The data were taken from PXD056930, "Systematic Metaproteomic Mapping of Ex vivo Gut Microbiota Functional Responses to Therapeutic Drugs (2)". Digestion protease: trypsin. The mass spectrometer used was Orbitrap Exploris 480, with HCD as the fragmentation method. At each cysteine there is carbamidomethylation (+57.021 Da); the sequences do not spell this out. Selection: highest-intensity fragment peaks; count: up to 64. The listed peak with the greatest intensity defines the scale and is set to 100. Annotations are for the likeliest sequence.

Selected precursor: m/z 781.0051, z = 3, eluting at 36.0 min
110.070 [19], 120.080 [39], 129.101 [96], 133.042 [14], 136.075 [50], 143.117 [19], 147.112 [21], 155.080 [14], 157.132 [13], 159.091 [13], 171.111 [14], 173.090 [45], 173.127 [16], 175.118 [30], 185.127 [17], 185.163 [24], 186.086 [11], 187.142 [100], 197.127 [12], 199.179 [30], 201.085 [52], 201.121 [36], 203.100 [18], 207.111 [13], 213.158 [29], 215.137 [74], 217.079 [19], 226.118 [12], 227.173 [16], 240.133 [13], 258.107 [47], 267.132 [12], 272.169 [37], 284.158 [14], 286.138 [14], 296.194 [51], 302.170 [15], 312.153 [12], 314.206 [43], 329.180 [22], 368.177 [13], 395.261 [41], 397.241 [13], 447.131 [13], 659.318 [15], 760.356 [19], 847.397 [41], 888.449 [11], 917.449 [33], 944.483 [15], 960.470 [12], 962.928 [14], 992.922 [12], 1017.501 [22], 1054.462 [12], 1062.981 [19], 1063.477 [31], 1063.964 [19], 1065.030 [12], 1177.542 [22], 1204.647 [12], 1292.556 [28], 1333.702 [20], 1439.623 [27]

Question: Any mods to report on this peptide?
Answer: No, there is none to report.

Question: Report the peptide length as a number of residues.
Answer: Residue count: 21.

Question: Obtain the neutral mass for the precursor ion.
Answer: From (m/z − 1.00728) × 3 we get 2339.993 Da.

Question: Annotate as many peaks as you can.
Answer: y1 175.118 | y2 272.169 | y5 659.318 | y7 847.397 | y9 1017.501 | y10 1177.542 | y11 1292.556 | y12 1439.623 | b2 201.085 | b3 258.107 | a2 173.090 | internal LST-H2O 284.158 | internal EGV 286.138 | internal LST 302.170 | internal SEDD 447.131 | imm. H 110.070 | imm. F 120.080 | imm. C(cam) 133.042 | imm. Y 136.075

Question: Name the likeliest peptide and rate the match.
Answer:
#1 AEGVSEDDVFDCGLSTYSHPR [almost certain, 99%]

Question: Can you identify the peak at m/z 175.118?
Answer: The peak at m/z 175.118 is the ion y1, which here means the last residue (R), charge 1+.